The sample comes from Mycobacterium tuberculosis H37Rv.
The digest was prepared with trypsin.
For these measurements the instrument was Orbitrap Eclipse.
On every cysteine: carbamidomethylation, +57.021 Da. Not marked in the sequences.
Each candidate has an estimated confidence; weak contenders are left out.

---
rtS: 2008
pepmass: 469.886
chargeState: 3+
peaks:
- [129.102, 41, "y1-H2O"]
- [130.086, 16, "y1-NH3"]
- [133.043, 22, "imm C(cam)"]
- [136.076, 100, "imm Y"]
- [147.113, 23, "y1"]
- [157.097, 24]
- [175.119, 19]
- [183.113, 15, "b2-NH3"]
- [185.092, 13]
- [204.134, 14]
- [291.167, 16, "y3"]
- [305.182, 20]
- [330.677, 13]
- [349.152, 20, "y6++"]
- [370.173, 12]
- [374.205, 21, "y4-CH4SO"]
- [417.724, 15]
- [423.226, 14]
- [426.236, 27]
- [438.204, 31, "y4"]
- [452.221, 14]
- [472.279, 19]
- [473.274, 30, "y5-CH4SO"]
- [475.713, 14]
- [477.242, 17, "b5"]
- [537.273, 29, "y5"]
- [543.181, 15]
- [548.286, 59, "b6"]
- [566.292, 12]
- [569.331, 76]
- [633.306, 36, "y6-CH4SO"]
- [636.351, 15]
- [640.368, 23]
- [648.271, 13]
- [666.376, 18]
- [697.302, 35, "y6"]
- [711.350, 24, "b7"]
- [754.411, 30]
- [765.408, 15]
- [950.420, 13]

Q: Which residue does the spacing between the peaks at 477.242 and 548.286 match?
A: The distance between the peaks is 71.044, which fits the residue mass of alanine (A), 71.037.

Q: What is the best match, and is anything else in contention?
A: KAYGGAYCVM(ox)GSK
Match confidence: 0.99

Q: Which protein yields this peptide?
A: Biotin-dependent acetyl-/propionyl-coenzyme A carboxylase beta5 subunit (accD5, P9WQH7), residues 430 to 442.

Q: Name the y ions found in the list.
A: y1, y3, y4, y5 and y6.

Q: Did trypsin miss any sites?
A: The sequence shows 1: after K1.